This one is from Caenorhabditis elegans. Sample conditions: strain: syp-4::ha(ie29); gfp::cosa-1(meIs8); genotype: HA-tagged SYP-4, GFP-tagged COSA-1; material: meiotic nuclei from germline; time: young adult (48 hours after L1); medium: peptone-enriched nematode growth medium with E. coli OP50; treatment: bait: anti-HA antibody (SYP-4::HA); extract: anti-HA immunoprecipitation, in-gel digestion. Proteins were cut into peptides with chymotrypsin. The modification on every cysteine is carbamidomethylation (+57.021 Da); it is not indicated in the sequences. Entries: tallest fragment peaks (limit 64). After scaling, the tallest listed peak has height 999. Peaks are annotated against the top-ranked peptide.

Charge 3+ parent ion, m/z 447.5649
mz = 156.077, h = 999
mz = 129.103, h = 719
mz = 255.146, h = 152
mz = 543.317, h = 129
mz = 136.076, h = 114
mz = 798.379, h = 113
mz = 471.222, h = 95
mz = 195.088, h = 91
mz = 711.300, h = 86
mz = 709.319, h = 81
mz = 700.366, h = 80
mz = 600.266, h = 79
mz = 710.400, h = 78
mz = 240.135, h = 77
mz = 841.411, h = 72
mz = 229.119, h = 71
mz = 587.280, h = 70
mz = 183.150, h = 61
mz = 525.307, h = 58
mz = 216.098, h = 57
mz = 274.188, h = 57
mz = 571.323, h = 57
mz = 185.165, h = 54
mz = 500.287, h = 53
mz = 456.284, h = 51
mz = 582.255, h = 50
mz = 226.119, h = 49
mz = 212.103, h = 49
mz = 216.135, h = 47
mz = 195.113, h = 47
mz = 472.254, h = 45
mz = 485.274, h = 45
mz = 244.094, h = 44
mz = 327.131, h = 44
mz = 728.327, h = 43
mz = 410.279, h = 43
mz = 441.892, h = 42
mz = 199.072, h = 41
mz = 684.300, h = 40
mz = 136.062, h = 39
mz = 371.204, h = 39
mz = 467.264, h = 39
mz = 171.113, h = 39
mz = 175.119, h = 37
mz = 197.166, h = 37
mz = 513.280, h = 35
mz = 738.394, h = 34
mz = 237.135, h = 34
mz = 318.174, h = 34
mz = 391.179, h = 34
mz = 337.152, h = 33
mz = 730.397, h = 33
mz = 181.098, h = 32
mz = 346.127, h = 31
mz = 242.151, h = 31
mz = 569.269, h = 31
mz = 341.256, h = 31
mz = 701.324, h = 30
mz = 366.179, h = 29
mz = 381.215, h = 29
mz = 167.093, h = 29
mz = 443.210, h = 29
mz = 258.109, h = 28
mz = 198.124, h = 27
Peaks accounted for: 156.077 y1; 255.146 y2; 471.222 y4; 600.266 y5; 728.327 y6; 841.411 y7; 500.287 b4; 237.135 y2-H2O; 366.179 y3-H2O; 582.255 y5-H2O; 711.300 y6-NH3; 226.119 b2-NH3; 441.892 parent-NH3(3+); 346.127 internal ESE; 485.274 internal NEKL
First choice: KNEKLQESEVH, confident, 99%
Chemical formula: C56H93N17O21; Matched intensity: 37%; Bonds covered: 6 of 10; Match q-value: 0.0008; Stretches of unproven order: K1-K4, S8-E9
Likely co-fragmented peptide: KVLDSPNDTSKH (3+, m/z 447.57): 341.256 b3; 371.204 y3; 456.284 b4; 472.254 y4; 543.317 b5; 587.280 y5; 701.324 y6; 798.379 y7